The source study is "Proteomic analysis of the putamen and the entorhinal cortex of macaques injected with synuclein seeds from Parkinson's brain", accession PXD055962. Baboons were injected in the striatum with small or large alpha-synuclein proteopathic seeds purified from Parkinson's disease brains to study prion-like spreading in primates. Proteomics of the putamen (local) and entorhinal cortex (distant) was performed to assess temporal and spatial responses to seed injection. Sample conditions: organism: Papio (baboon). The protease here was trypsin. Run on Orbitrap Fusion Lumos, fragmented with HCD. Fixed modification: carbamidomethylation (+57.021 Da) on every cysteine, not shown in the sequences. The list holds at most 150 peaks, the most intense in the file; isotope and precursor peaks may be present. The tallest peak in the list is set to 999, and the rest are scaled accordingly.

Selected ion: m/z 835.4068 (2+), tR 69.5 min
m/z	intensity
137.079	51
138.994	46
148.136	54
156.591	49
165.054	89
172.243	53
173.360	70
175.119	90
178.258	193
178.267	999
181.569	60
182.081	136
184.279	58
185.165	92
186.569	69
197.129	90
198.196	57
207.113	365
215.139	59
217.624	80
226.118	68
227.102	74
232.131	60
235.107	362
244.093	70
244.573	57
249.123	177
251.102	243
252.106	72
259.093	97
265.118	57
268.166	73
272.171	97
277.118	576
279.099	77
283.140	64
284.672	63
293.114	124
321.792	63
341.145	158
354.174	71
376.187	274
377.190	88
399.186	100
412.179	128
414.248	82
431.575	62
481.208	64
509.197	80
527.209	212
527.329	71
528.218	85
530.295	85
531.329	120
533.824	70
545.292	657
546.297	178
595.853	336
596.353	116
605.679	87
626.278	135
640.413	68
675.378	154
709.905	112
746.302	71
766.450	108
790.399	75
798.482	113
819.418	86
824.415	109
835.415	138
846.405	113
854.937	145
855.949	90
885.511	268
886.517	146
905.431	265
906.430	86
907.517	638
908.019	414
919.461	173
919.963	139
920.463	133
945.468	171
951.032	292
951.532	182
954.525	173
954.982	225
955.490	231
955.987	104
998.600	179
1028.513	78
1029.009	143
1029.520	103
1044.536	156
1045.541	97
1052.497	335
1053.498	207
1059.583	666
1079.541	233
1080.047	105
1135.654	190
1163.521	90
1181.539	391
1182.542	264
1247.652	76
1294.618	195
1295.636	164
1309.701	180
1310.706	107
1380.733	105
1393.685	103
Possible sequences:
#1 FEVIEFDDGSGSVLR [near certain, 99%]
Modified residues: none
Chemical formula: C74H112N18O26
Calculated monoisotopic mass: 1668.7995 Da
Precursor error: -0.3 ppm
Matched intensity: 20%
Cleavages seen: 9 of 14
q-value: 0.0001
Neutral mass: 1668.799 Da
Residues whose order the peaks leave open: F1-E2, G9-S10, G11-L14
Fragment matches: 277.12 = b2; 1181.54 = y11; 1052.50 = y10; 376.19 = b3; 905.43 = y9; 1182.54 = y11 iso1; 1053.50 = y10 iso1; 1294.62 = y12; 249.12 = a2; 675.38 = y7; 531.33 = y5; 1393.69 = y13; 1163.52 = y11-H2O; 175.12 = y1; 377.19 = b3 iso1; 906.43 = y9 iso1; 790.40 = y8